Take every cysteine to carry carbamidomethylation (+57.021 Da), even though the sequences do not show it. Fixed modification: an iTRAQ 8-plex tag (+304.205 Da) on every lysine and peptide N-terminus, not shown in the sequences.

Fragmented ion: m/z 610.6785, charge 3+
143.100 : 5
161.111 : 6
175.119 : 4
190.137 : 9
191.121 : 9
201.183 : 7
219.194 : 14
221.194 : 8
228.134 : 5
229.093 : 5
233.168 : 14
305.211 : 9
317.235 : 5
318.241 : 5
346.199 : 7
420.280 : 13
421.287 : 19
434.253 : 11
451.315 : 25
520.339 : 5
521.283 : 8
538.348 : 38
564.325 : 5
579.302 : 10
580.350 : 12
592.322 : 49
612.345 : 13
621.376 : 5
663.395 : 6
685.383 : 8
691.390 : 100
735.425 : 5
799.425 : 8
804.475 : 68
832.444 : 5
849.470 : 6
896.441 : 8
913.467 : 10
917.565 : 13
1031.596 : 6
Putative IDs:
#1 Q[+0.9840]SAVIINNM[+15.9949]SK	near certain
PTMs: deamidation on Q1 and oxidation on M9
Theoretical neutral mass: 1829.0178 Da
Precursor mass error: -2.3 ppm
Share of listed intensity explained: 70%
From protein: ABC transporter domain-containing protein (PHATRDRAFT_27838, B7G0T6)
Taxon: Phaeodactylum tricornutum
Ion assignments: 228.134 internal IN; 229.093 internal NN; 305.211 intact tag; 434.253 b1+; 451.315 y1+; 520.339 y2-H2O+; 521.283 b2+; 538.348 y2+; 564.325 a3+; 592.322 b3+; 663.395 a4+; 685.383 y3+; 691.390 b4+; 735.425 y4-CH4SO+; 799.425 y4+; 804.475 b5+; 849.470 y5-CH4SO+; 896.441 y5-NH3+; 913.467 y5+; 917.565 b6+; 1031.596 b7+

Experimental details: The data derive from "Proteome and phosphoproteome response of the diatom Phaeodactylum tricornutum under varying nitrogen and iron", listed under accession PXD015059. The analysed material came from Phaeodactylum tricornutum. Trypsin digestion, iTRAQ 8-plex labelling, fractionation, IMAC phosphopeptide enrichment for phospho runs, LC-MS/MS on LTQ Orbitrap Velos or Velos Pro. Sample details: material: cells. Digestion: trypsin. Measurements were performed with LTQ Orbitrap Velos as the instrument.